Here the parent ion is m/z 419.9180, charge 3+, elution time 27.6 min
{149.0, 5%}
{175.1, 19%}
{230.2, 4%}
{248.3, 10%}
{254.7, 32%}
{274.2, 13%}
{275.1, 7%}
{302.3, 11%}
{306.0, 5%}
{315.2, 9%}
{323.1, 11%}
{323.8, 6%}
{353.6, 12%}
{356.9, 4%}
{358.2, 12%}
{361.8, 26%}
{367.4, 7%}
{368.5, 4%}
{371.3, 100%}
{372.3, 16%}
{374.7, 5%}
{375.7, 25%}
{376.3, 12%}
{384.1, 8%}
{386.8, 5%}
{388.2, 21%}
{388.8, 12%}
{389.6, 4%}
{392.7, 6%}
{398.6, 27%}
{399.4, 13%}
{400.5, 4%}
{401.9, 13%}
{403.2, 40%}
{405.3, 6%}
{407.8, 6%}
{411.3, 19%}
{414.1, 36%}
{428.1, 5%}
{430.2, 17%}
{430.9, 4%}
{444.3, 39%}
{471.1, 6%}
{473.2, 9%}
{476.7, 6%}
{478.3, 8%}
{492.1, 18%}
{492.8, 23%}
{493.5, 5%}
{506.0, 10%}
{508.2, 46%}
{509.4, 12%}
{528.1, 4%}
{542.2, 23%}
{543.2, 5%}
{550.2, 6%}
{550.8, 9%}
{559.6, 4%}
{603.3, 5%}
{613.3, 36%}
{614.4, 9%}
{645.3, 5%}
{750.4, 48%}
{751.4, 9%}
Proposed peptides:
#1 [TMT6plex]-QLAAHHPVR - 99%
Mods: a TMT 6/10/11-plex tag on the N-terminus
Calculated monoisotopic mass: 1256.7305 Da
Error: +1.3 ppm
Intensity explained: 54%
Bond coverage: 6 of 8
Source protein: 6-deoxyerythronolide-B synthase EryA1 (PAPYR_2110, A0ABQ8UUU9)
Species: Paratrimastix pyriformis
Residues the ladder does not order: L2-A4
Annotation: 175.1 -> y1, 254.7 -> y4++, 274.2 -> y2, 323.1 -> y5++, 358.2 -> b1, 371.3 -> y3, 372.3 -> y3 iso1, 375.7 -> b5++, 414.1 -> precursor-H2O+++, 444.3 -> b6++, 492.8 -> b7++, 508.2 -> y4, 509.4 -> y4 iso1, 542.2 -> b3 or b8++, 613.3 -> b4, 614.4 -> b4 iso1, 645.3 -> y5, 750.4 -> b5, 751.4 -> b5 iso1

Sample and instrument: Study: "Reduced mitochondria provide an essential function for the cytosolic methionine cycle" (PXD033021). In terms of species, the sample is from Paratrimastix pyriformis. Recorded for this sample: material: cells; tmt channels: differential centrifugation subcellular fractions (LOPIT). The digest was prepared with trypsin. Mass spectrometer Orbitrap Fusion, fragmentation CID. Fragment tolerance: 0.5 m/z.